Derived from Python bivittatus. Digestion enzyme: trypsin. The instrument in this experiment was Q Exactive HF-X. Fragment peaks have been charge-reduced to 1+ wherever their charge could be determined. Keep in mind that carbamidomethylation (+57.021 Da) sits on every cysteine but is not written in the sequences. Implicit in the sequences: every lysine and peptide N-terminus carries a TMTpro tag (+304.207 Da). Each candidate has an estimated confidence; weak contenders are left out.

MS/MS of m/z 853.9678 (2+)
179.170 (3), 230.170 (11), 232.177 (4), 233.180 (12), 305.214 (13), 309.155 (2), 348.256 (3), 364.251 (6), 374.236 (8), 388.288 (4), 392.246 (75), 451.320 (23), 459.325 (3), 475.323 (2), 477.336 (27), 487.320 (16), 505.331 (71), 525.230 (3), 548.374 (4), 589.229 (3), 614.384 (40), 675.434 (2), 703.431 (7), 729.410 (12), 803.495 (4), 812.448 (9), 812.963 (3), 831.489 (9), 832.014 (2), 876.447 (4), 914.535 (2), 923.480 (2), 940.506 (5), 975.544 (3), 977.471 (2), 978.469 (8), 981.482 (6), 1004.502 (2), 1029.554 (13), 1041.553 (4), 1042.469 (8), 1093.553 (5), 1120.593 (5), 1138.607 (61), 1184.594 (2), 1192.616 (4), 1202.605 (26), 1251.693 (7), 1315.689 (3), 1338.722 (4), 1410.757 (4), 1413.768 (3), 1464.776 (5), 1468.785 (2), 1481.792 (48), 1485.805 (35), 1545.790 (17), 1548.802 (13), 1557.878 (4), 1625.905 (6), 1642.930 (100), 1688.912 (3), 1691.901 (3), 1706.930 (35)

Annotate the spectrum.
451.32: y1 +K | 614.38: y2 +Y | 729.41: y3 +D | 876.45: y4 +M(ox) | 1004.50: y5 +Q | 1202.61: y7 +PT | 1315.69: y8 +I | 392.25: b1 +S | 505.33: b2 +I | 703.43: b4 +PT | 831.49: b5 +Q | 1093.55: b7 +M(ox)D | 812.45: y4-64 | 940.51: y5-64 | 1041.55: y6-64 | 1138.61: y7-64 | 1184.59: y7-18 | 1251.69: y8-64 | 487.32: b2-18 | 1029.55: b7-64 | 1192.62: b8-64 | 364.25: a1 | 477.34: a2 | 675.43: a4 | 803.50: a5 | 1706.93: parent | 589.23: int PTQM(ox)D | 305.21: whole tag

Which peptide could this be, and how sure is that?
SIPTQM(ox)DYK
Posterior probability: 99%
Other possibilities: none

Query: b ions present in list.
b1, b2, b4, b5 and b7.

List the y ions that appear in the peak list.
y1, y2, y3, y4, y5, y7 and y8.

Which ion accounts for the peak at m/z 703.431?
The peak at m/z 703.431 belongs to b4, i.e. the first 4 residues (SIPT), charge 1+.

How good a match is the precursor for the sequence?
Since the calculated m/z is 853.9676, the error works out to +0.3 ppm.